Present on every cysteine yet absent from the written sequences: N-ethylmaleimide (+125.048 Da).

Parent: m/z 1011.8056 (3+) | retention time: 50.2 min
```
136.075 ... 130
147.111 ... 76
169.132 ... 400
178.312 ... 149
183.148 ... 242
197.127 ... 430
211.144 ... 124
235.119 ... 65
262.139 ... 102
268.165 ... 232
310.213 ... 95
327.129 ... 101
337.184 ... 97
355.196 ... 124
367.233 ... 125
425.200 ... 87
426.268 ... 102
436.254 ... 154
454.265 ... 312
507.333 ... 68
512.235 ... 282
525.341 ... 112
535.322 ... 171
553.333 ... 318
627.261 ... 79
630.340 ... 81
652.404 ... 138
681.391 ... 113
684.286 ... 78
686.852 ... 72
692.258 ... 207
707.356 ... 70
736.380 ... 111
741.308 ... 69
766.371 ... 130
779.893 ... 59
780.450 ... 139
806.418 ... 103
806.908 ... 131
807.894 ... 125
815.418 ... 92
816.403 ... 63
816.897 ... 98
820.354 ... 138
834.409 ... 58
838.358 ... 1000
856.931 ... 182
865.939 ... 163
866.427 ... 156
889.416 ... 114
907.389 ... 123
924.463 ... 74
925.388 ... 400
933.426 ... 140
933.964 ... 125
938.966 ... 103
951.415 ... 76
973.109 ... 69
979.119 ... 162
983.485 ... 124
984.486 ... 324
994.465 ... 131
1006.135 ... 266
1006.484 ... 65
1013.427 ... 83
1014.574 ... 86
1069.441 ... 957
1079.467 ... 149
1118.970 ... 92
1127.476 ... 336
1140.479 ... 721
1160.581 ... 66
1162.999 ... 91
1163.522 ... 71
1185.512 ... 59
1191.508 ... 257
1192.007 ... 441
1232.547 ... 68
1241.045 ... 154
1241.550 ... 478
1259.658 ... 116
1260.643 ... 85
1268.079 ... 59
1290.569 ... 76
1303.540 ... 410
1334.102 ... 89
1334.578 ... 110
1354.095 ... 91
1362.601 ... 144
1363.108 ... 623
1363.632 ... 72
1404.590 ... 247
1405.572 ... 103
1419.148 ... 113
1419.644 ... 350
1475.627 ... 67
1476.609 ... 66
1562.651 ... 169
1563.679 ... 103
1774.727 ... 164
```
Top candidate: VPLGSVVGAPHGTSPDSATYAGSSPGGDSYDK
Est. probability: 99%
Lower-ranked matches: n/a
Calculated mass: 3032.3999 Da; Bond coverage: 25 of 31; Neutral mass: 3032.395 Da; Order not shown by the fragments: V1-P2, P10-H11, G12-S14, P15-D16, G22-S23
Annotated peaks: 147.111 y1 +K, 262.139 y2 +D, 425.200 y3 +Y, 512.235 y4 +S, 627.261 y5 +D, 684.286 y6 +G, 741.308 y7 +G, 838.358 y8 +P, 925.388 y9 +S, 1069.441 y11 +GS, 1140.479 y12 +A, 1303.540 y13 +Y, 1404.590 y14 +T, 1475.627 y15 +A, 1562.651 y16 +S, 1774.727 y18 +PD, 1127.476 y23^2+, 1162.999 y24^2+ +A, 1191.508 y25^2+ +G, 1241.045 y26^2+ +V, 1290.569 y27^2+ +V, 1334.102 y28^2+ +S, 1362.601 y29^2+ +G, 1419.148 y30^2+ +L, 197.127 b2 +VP, 310.213 b3 +L, 367.233 b4 +G, 454.265 b5 +S, 553.333 b6 +V, 652.404 b7 +V, 780.450 b9 +GA, 1014.574 b11 +PH, 1259.658 b14 +GTS, 630.340 b14^2+, 736.380 b16^2+ +PD, 779.893 b17^2+ +S, 815.418 b18^2+ +A, 865.939 b19^2+ +T, 820.354 y8-H2O, 907.389 y9-H2O, 1118.970 y23-NH3^2+, 1354.095 y29-NH3^2+, 436.254 b5-H2O, 535.322 b6-H2O, 806.418 b18-H2O^2+, 856.931 b19-H2O^2+, 169.132 a2, 426.268 a5, 525.341 a6, 1006.135 p-NH3^3+, 183.148 int. PL-CO, 211.144 int. PL, 235.119 int. PH, 268.165 int. PLG, 327.129 int. PGGD, 355.196 int. PLGS, 136.075 Imm-Y, 1192.007 y25^2+ isotope, 1419.644 y30^2+ isotope

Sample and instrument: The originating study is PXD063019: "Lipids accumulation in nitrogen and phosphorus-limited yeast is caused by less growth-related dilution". The study's record names Yarrowia lipolytica and Rhodotorula toruloides. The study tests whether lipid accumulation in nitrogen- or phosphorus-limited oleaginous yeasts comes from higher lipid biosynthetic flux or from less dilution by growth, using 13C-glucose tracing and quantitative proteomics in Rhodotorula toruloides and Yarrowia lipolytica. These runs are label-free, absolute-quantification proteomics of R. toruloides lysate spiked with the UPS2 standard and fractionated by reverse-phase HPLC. Conditions of this sample: strain: IFO0880; material: cells; method: label-free data-dependent acquisition, Orbitrap Fusion Lumos. Digested with trypsin. Fragmentation method: HCD.